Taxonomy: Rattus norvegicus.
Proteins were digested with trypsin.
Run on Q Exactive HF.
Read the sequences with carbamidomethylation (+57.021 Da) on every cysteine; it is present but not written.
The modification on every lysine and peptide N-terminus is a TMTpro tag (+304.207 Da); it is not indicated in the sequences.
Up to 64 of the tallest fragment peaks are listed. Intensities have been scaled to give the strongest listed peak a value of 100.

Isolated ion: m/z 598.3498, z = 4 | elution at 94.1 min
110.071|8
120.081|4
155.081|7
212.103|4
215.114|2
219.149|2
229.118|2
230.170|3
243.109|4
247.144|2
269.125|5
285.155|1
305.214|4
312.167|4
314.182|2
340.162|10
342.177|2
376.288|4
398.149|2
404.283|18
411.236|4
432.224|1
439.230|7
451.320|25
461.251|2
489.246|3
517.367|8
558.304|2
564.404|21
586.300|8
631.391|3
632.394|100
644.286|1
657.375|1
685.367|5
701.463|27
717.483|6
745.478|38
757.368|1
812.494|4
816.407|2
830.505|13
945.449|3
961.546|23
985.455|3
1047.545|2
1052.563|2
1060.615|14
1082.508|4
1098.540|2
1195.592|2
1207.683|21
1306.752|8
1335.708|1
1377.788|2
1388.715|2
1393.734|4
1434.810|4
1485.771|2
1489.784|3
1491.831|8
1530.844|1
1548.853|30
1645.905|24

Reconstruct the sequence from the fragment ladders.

For the precursor at m/z 598.3498 in charge state 4+, the neutral mass is 2389.370 Da.

Stepping through the y ions from the C-terminus, beginning from water plus a proton (19.018):
y1 451.320: +432.302 = K(+304.21)
y2 564.404: +113.084 = L/I
y3 701.463: +137.059 = H
y4 830.505: +129.042 = E
y5 961.546: +131.041 = M
y6 1060.615: +99.069 = V
y7 1207.683: +147.068 = F
y8 1306.752: +99.069 = V
y9 1377.788: +71.036 = A
y10 1434.810: +57.022 = G
y11 1491.831: +57.021 = G
y12 1548.853: +57.022 = G
y13 1645.905: +97.052 = P
MH+ minus the last y ion: 744.47 = an open gap

b ions in order from the N-terminus, measured from a proton (1.007):
b1 404.283: +403.276 = V with the terminal +304.21
b2 517.367: +113.084 = L/I
b3 632.394: +115.027 = D
b4 745.478: +113.084 = L/I

Peptide: VIDLPGGGAVFVMEHLK | calculated mass: 2389.369 Da. These steps cannot tell L from I.

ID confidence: 0.99
Fragment matches:
b3	632.394
b4	745.478
y12	1548.853
y3	701.463
y1	451.320
y13	1645.905
y5	961.546
y7	1207.683
y2	564.404
b1	404.283
y6	1060.615
y4	830.505
PGGGA internal	340.162
y11	1491.831
immonium H	110.071
b2	517.367
y8	1306.752
PG internal	155.081
PGGGAV internal	439.230
a4	717.483
PGGG internal	269.125
a1	376.288
PGG internal	212.103
y10	1434.810
y4-H2O	812.494
GGGA internal	243.109
tag ion	305.214
immonium F	120.081
VF internal	247.144
y9	1377.788
ID internal	229.118
MEH internal	398.149
VF-CO internal	219.149
GGAV internal	285.155
y12-H2O	1530.844